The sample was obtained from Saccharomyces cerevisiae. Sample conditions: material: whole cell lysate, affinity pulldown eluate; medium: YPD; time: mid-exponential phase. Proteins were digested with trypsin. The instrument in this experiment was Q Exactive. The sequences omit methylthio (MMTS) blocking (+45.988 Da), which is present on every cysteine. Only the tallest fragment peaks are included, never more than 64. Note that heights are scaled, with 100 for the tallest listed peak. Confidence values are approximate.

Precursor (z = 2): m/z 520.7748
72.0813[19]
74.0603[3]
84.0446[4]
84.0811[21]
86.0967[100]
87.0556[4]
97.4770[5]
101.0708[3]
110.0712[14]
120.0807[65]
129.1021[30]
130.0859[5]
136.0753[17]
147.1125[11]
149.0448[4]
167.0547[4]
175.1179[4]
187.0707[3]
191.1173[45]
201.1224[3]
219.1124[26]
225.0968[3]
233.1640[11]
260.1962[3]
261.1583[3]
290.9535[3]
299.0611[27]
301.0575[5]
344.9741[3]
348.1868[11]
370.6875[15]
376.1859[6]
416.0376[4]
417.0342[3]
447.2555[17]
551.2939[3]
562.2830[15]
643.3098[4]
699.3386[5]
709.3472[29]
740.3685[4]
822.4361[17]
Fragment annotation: y1 (147.1125) | y3 (348.1868) | y4 (447.2555) | y5 (562.2830) | y6 (709.3472) | y7 (822.4361) | b2 (219.1124) | y1-H2O (129.1021) | y1-NH3 (130.0859) | a2 (191.1173) | internal FL-CO (233.1640) | internal FL (261.1583) | internal LFD (376.1859) | Imm-V (72.0813) | Imm-K-NH3 (84.0811) | Imm-L/I (86.0967) | Imm-N (87.0556) | Imm-F (120.0807)
Match: AFLFDVNSK
Confidence: confident, 99%
Also possible: -
PTMs: none
Monoisotopic mass: 1039.5338 Da
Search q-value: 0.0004
Protein: GTP-binding protein GTR2 (GTR2, P53290)
Location: 205-213
Protein's organism: Saccharomyces cerevisiae
Neutral mass: 1039.535 Da